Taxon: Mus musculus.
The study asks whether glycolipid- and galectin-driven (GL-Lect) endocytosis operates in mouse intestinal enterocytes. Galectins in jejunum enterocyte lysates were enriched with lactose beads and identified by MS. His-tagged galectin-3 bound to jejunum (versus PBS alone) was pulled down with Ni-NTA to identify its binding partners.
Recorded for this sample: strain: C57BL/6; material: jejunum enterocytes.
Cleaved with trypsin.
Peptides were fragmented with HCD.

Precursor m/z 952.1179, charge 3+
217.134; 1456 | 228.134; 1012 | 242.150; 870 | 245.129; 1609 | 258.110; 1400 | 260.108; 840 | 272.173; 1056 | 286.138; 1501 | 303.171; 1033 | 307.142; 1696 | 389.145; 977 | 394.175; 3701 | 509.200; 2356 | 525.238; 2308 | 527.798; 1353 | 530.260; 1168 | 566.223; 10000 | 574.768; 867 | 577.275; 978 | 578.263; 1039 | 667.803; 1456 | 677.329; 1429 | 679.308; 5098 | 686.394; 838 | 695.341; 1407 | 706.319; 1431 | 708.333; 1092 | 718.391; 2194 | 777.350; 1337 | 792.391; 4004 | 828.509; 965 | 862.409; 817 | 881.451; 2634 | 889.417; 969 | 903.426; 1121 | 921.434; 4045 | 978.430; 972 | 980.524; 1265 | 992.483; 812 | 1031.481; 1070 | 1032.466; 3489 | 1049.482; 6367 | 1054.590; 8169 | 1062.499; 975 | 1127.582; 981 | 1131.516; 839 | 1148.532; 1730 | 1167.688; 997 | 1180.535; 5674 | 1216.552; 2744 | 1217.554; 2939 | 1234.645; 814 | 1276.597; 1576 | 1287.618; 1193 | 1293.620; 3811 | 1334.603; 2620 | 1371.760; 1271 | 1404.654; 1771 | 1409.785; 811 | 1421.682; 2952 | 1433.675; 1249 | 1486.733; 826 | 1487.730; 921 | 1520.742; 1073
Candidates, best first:
1) ADVPFFGQEASNAVQLMQELLGDSC[+57.0215]K (0.99)
Modified residues: carbamidomethylation on C25
Theoretical neutral mass: 2853.3313 Da
Share of listed intensity explained: 63%
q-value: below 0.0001
From protein: GTPase IMAP family member GIMD1 (Gimd1, E9PW74)
Location: 114-139
Stretches of unproven order: A1-V3, P4-F5, G7-Q8, E9-A10, S11-A13, C25-K26
Ions assigned:
217.134; 1456 int. PF-CO | 228.134; 1012 int. VQ | 242.150; 870 int. QL | 245.129; 1609 int. PF | 258.110; 1400 int. QE | 260.108; 840 int. MQ | 272.173; 1056 unassigned | 286.138; 1501 b3 | 303.171; 1033 unassigned | 307.142; 1696 y2 | 389.145; 977 int. MQE | 394.175; 3701 y3 | 509.200; 2356 y4 | 525.238; 2308 unassigned | 527.798; 1353 unassigned | 530.260; 1168 b5 | 566.223; 10000 y5 | 574.768; 867 unassigned | 577.275; 978 int. PFFGQ | 578.263; 1039 unassigned | 667.803; 1456 unassigned | 677.329; 1429 b6 | 679.308; 5098 y6 | 686.394; 838 unassigned | 695.341; 1407 unassigned | 706.319; 1431 int. PFFGQE | 708.333; 1092 unassigned | 718.391; 2194 unassigned | 777.350; 1337 unassigned | 792.391; 4004 y7 | 828.509; 965 unassigned | 862.409; 817 b8 | 881.451; 2634 unassigned | 889.417; 969 unassigned | 903.426; 1121 y8-H2O | 921.434; 4045 y8 | 978.430; 972 unassigned | 980.524; 1265 unassigned | 992.483; 812 unassigned | 1031.481; 1070 y9-H2O | 1032.466; 3489 y9-NH3 | 1049.482; 6367 y9 | 1054.590; 8169 unassigned | 1062.499; 975 b10 | 1127.582; 981 unassigned | 1131.516; 839 b11-H2O | 1148.532; 1730 unassigned | 1167.688; 997 unassigned | 1180.535; 5674 y10 | 1216.552; 2744 unassigned | 1217.554; 2939 unassigned | 1234.645; 814 unassigned | 1276.597; 1576 y11-NH3 | 1287.618; 1193 unassigned | 1293.620; 3811 y11 | 1334.603; 2620 b13 | 1371.760; 1271 unassigned | 1404.654; 1771 y12-NH3 | 1409.785; 811 unassigned | 1421.682; 2952 y12 | 1433.675; 1249 b14 | 1486.733; 826 unassigned | 1487.730; 921 unassigned | 1520.742; 1073 y13